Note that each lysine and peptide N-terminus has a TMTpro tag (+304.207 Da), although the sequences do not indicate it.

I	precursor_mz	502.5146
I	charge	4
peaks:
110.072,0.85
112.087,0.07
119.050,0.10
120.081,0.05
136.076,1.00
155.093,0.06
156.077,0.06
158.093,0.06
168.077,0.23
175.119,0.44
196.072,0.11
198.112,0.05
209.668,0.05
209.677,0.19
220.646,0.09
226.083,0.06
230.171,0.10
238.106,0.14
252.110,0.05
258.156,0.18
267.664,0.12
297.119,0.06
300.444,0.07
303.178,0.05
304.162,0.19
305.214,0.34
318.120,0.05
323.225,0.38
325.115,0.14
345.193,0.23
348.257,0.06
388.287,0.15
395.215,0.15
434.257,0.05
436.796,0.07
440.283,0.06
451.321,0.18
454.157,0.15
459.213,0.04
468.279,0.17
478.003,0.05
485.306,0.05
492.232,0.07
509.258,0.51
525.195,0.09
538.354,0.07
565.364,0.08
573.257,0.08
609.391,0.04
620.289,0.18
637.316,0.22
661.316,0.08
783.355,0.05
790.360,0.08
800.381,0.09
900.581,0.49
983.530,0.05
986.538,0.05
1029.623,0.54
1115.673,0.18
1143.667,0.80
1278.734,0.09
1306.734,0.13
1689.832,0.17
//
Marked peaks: 110.072 (imm H), 112.087 (imm R-NH3), 136.076 (imm Y), 158.093 (y1-NH3), 175.119 (y1), 252.110 (NH internal), 258.156 (y2-CH4SO), 305.214 (intact tag), 395.215 (y3-CH4SO), 440.283 (a1), 459.213 (y3), 468.279 (b1), 509.258 (y4-CH4SO), 573.257 (y4), 637.316 (y5-CH4SO), 800.381 (y6-CH4SO), 900.581 (b2), 1029.623 (b3), 1115.673 (a4), 1143.667 (b4), 1278.734 (a5), 1306.734 (b5)
Candidates, best first: {"YKENYQNHM(ox)R": "near certain"}
Bond coverage: 8 of 9
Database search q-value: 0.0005
Species: Homo sapiens
Order taken from the database: H8-M9

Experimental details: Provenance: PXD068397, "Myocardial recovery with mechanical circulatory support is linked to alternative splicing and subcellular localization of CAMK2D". The biological source of the sample is Homo sapiens. Protein digestion was performed with trypsin. Measured on Q Exactive HF-X. Processing: isotope clusters collapsed and converted to charge 1; other peaks left as measured.